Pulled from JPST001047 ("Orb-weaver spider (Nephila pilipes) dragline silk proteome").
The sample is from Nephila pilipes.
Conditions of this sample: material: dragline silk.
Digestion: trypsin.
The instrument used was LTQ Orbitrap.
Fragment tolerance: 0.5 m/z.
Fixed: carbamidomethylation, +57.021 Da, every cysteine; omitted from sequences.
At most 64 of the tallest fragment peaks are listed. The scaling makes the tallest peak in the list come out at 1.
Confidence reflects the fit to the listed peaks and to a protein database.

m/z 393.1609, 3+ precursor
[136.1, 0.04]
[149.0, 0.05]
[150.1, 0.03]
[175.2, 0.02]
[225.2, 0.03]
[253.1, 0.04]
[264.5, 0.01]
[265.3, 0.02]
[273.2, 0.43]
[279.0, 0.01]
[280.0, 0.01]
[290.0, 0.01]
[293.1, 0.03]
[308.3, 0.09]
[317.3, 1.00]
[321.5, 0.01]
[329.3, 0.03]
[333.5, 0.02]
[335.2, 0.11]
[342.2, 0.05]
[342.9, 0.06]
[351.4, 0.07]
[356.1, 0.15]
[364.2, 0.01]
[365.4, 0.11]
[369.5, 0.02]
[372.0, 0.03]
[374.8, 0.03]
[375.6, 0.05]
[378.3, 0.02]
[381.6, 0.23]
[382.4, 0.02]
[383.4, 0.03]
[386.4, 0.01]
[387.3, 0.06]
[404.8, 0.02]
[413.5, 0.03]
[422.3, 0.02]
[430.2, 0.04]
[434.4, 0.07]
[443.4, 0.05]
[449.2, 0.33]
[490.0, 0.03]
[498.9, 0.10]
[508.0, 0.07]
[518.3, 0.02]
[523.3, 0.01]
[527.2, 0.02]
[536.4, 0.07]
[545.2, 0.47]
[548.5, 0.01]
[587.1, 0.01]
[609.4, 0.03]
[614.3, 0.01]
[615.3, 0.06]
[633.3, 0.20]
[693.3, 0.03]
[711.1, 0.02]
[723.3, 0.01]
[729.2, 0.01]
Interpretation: YEHDPSNCR
Conf.: 99%
Mods: only the fixed ones; Calculated mass: 1176.4618 Da; Mass error: -0.8 ppm; Intensity explained: 72%; Bond coverage: 7 of 8; Neutral mass: 1176.461 Da; Stretches of unproven order: C8-R9
Annotated peaks:
273.2  b4(2+)
293.1  b2
308.3  y5-18(2+)
317.3  y5(2+)
335.2  y2
356.1  b6-18(2+)
365.4  b6(2+)
374.8  y6(2+)
430.2  b3
443.4  y7(2+)
449.2  y3
498.9  y8-18(2+)
508.0  y8(2+)
527.2  b4-18
536.4  y4
545.2  b4
615.3  y5-18
633.3  y5